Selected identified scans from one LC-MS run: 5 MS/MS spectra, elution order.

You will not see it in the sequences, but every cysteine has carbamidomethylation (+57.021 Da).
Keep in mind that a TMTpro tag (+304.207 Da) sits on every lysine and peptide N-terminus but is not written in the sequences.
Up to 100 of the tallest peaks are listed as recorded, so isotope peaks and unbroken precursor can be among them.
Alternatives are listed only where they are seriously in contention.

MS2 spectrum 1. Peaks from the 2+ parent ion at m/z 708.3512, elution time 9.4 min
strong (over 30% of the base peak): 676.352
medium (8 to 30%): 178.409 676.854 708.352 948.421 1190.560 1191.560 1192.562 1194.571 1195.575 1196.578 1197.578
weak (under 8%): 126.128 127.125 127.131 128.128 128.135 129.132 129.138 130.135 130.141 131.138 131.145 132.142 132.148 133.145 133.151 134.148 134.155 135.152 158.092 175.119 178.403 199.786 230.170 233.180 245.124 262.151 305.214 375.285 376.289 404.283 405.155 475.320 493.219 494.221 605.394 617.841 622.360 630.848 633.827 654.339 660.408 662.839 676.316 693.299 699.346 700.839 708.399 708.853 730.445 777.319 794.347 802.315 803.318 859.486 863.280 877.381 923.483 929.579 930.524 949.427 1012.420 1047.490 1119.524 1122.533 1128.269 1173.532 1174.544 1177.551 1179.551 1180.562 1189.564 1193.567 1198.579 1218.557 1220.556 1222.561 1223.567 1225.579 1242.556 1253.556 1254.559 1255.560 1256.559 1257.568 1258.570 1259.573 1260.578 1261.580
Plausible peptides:
  VAM[Oxidation]TAEACSR - 90%
Precursor neutral mass: 1414.688 Da
Interpreted peaks: 175.12 (y1) | 262.15 (y2) | 493.22 (y4) | 693.30 (y6) | 794.35 (y7) | 1012.42 (y9) | 404.28 (b1) | 475.32 (b2) | 622.36 (b3) | 923.48 (b6) | 158.09 (y1-NH3) | 245.12 (y2-NH3) | 405.16 (y3-NH3) | 777.32 (y7-NH3) | 877.38 (y8-CH4SO) | 948.42 (y9-CH4SO) | 730.45 (b5-CH4SO) | 859.49 (b6-CH4SO) | 930.52 (b7-CH4SO) | 1223.57 (b9-H2O) | 376.29 (a1) | 676.35 (prec-CH4SO++) | 699.35 (prec-H2O++) | 708.35 (prec++) | 305.21 (cleaved tag) | 126.13 (reporter ion) | 127.13 (reporter ion) | 127.13 (reporter ion) | 128.13 (reporter ion) | 128.14 (reporter ion) | 129.13 (reporter ion) | 129.14 (reporter ion) | 130.14 (reporter ion) | 130.14 (reporter ion) | 131.14 (reporter ion) | 131.15 (reporter ion) | 132.14 (reporter ion) | 132.15 (reporter ion) | 133.15 (reporter ion) | 133.15 (reporter ion) | 134.15 (reporter ion) | 134.16 (reporter ion) | 135.15 (reporter ion) | 494.22 (y4 iso1) | 676.85 (prec-CH4SO++ iso1) | 708.85 (prec++ iso1) | 949.43 (y9-CH4SO iso1)

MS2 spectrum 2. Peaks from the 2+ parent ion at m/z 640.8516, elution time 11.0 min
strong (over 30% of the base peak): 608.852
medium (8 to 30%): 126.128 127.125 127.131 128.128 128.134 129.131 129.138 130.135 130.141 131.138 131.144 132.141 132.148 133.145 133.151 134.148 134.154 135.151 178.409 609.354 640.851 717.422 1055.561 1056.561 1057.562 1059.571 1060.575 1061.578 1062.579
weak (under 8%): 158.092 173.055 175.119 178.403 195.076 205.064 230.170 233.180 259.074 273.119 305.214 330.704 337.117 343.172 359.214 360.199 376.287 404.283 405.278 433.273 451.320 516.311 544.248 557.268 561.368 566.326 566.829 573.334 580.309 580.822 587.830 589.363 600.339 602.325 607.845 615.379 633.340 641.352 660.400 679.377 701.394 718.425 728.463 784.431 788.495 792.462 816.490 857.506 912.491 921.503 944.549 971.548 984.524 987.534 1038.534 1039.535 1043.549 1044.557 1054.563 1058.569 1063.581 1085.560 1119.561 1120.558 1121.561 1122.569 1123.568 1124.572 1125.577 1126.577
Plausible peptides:
  QM[Oxidation]VIENAR - 90%
Precursor neutral mass: 1279.689 Da
Interpreted peaks: 175.12 (y1) | 360.20 (y3) | 602.33 (y5) | 701.39 (y6) | 433.27 (b1) | 580.31 (b2) | 679.38 (b3) | 792.46 (b4) | 921.50 (b5) | 158.09 (y1-NH3) | 343.17 (y3-NH3) | 784.43 (y7-CH4SO) | 516.31 (b2-CH4SO) | 615.38 (b3-CH4SO) | 728.46 (b4-CH4SO) | 857.51 (b5-CH4SO) | 971.55 (b6-CH4SO) | 405.28 (a1) | 608.85 (prec-CH4SO++) | 640.85 (prec++) | 305.21 (cleaved tag) | 126.13 (reporter ion) | 127.13 (reporter ion) | 127.13 (reporter ion) | 128.13 (reporter ion) | 128.13 (reporter ion) | 129.13 (reporter ion) | 129.14 (reporter ion) | 130.14 (reporter ion) | 130.14 (reporter ion) | 131.14 (reporter ion) | 131.14 (reporter ion) | 132.14 (reporter ion) | 132.15 (reporter ion) | 133.15 (reporter ion) | 133.15 (reporter ion) | 134.15 (reporter ion) | 134.15 (reporter ion) | 135.15 (reporter ion) | 609.35 (prec-CH4SO++ iso1) | 641.35 (prec++ iso1)

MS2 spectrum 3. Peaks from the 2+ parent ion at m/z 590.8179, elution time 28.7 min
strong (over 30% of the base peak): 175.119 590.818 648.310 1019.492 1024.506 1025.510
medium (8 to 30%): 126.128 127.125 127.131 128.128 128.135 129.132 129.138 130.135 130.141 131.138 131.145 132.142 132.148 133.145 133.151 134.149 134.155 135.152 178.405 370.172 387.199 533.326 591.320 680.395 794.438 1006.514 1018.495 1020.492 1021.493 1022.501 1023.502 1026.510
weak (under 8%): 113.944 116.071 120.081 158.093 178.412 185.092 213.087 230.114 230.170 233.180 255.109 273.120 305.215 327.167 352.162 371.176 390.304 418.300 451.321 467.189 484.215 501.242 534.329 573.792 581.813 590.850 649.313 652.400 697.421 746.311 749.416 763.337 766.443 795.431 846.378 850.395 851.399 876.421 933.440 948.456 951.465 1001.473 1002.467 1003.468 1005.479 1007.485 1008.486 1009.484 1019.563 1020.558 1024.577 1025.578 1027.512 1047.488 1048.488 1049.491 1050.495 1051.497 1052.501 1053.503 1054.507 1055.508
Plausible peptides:
  LDFNPDR - 99%
Precursor neutral mass: 1179.621 Da
Interpreted peaks: 175.12 (y1) | 387.20 (y3) | 501.24 (y4) | 648.31 (y5) | 763.34 (y6) | 418.30 (b1) | 533.33 (b2) | 680.40 (b3) | 794.44 (b4) | 1006.51 (b6) | 158.09 (y1-NH3) | 273.12 (y2-NH3) | 370.17 (y3-NH3) | 484.22 (y4-NH3) | 746.31 (y6-NH3) | 390.30 (a1) | 652.40 (a3) | 766.44 (a4) | 581.81 (prec-H2O++) | 590.82 (prec++) | 185.09 (int PD-CO) | 213.09 (int PD) | 120.08 (imm F) | 305.22 (cleaved tag) | 126.13 (reporter ion) | 127.13 (reporter ion) | 127.13 (reporter ion) | 128.13 (reporter ion) | 128.14 (reporter ion) | 129.13 (reporter ion) | 129.14 (reporter ion) | 130.14 (reporter ion) | 130.14 (reporter ion) | 131.14 (reporter ion) | 131.15 (reporter ion) | 132.14 (reporter ion) | 132.15 (reporter ion) | 133.15 (reporter ion) | 133.15 (reporter ion) | 134.15 (reporter ion) | 134.16 (reporter ion) | 135.15 (reporter ion) | 371.18 (y3-NH3 iso1) | 534.33 (b2 iso1) | 591.32 (prec++ iso1) | 649.31 (y5 iso1)

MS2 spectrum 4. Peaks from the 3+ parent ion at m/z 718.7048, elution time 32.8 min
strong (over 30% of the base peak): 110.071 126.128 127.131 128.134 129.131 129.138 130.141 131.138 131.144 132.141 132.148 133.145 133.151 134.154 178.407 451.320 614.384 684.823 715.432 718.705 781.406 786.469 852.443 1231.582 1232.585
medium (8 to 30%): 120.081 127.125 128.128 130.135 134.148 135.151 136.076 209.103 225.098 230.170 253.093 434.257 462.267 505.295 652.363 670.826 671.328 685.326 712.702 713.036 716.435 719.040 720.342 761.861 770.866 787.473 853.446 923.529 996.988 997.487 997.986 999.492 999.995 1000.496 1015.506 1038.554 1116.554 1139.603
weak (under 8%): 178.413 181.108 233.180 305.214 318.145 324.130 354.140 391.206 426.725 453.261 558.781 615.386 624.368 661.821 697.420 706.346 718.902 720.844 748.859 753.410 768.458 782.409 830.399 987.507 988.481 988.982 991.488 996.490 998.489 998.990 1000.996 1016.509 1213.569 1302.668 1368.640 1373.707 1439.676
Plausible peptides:
  EAFEAYTDHATYK - 99%
Precursor neutral mass: 2153.093 Da
Interpreted peaks: 451.32 (y1) | 614.38 (y2) | 715.43 (y3) | 786.47 (y4) | 923.53 (y5) | 462.27 (y5++) | 1038.55 (y6) | 1139.60 (y7) | 1302.67 (y8) | 1373.71 (y9) | 434.26 (b1) | 505.30 (b2) | 652.36 (b3) | 781.41 (b4) | 852.44 (b5) | 1015.51 (b6) | 1116.55 (b7) | 1231.58 (b8) | 1368.64 (b9) | 684.82 (b9++) | 1439.68 (b10) | 720.34 (b10++) | 770.87 (b11++) | 697.42 (y3-H2O) | 768.46 (y4-H2O) | 453.26 (y5-H2O++) | 997.49 (b6-H2O) | 1213.57 (b8-H2O) | 761.86 (b11-H2O++) | 624.37 (a3) | 753.41 (a4) | 987.51 (a6) | 712.70 (prec-H2O+++) | 718.71 (prec+++) | 181.11 (int HA-CO) | 209.10 (int HA) | 225.10 (int DH-CO) | 253.09 (int DH) | 324.13 (int DHA) | 354.14 (int TDH) | 110.07 (imm H) | 120.08 (imm F) | 136.08 (imm Y) | 305.21 (cleaved tag) | 126.13 (reporter ion) | 127.13 (reporter ion) | 127.13 (reporter ion) | 128.13 (reporter ion) | 128.13 (reporter ion) | 129.13 (reporter ion) | 129.14 (reporter ion) | 130.14 (reporter ion) | 130.14 (reporter ion) | 131.14 (reporter ion) | 131.14 (reporter ion) | 132.14 (reporter ion) | 132.15 (reporter ion) | 133.15 (reporter ion) | 133.15 (reporter ion) | 134.15 (reporter ion) | 134.15 (reporter ion) | 135.15 (reporter ion) | 615.39 (y2 iso1) | 685.33 (b9++ iso1) | 713.04 (prec-H2O+++ iso1) | 716.44 (y3 iso1) | 719.04 (prec+++ iso1) | 720.84 (b10++ iso1) | 782.41 (b4 iso1) | 787.47 (y4 iso1) | 853.45 (b5 iso1) | 998.49 (b6-H2O iso1) | 1016.51 (b6 iso1) | 1232.59 (b8 iso1)

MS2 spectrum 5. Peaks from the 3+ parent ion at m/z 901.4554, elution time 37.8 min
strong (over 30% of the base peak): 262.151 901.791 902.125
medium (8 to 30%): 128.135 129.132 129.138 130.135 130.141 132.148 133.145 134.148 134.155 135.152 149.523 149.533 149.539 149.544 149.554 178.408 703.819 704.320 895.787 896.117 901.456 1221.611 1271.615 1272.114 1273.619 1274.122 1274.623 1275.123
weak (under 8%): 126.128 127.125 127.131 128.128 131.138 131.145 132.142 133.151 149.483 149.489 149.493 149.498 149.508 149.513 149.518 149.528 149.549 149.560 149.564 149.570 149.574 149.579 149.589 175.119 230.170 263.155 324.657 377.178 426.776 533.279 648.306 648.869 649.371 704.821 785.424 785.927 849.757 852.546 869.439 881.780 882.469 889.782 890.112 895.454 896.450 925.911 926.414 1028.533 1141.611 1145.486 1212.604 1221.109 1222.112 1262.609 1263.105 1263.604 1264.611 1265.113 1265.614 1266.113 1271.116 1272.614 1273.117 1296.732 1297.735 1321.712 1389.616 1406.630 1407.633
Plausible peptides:
  KDELSDWSLAGEDDRDSR - 99%
Precursor neutral mass: 2701.344 Da
Interpreted peaks: 175.12 (y1) | 262.15 (y2) | 377.18 (y3) | 533.28 (y4) | 648.31 (y5) | 324.66 (y5++) | 1406.63 (y12) | 703.82 (y12++) | 925.91 (y16++) | 852.55 (b2) | 426.78 (b2++) | 1296.73 (b6) | 648.87 (b6++) | 785.42 (b8++) | 1221.11 (b16++) | 1389.62 (y12-NH3) | 1212.60 (b16-NH3++) | 895.45 (prec-H2O+++) | 895.79 (prec-NH3+++) | 901.46 (prec+++) | 126.13 (reporter ion) | 127.13 (reporter ion) | 127.13 (reporter ion) | 128.13 (reporter ion) | 128.14 (reporter ion) | 129.13 (reporter ion) | 129.14 (reporter ion) | 130.14 (reporter ion) | 130.14 (reporter ion) | 131.14 (reporter ion) | 131.15 (reporter ion) | 132.14 (reporter ion) | 132.15 (reporter ion) | 133.15 (reporter ion) | 133.15 (reporter ion) | 134.15 (reporter ion) | 134.16 (reporter ion) | 135.15 (reporter ion) | 263.16 (y2 iso1) | 649.37 (b6++ iso1) | 704.32 (y12++ iso1) | 704.82 (y12++ iso2) | 785.93 (b8++ iso1) | 896.12 (prec-NH3+++ iso1) | 896.45 (prec-NH3+++ iso2) | 926.41 (y16++ iso1) | 1221.61 (b16++ iso1) | 1222.11 (b16++ iso2) | 1297.74 (b6 iso1) | 1407.63 (y12 iso1)

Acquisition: The sample derives from Homo sapiens. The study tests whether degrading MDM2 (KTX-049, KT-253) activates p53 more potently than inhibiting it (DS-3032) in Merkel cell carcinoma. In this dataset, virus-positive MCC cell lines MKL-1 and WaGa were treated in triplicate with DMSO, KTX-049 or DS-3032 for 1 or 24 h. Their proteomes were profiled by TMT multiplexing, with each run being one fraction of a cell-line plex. Proteins were digested with trypsin. Setup: Orbitrap Fusion Lumos, HCD.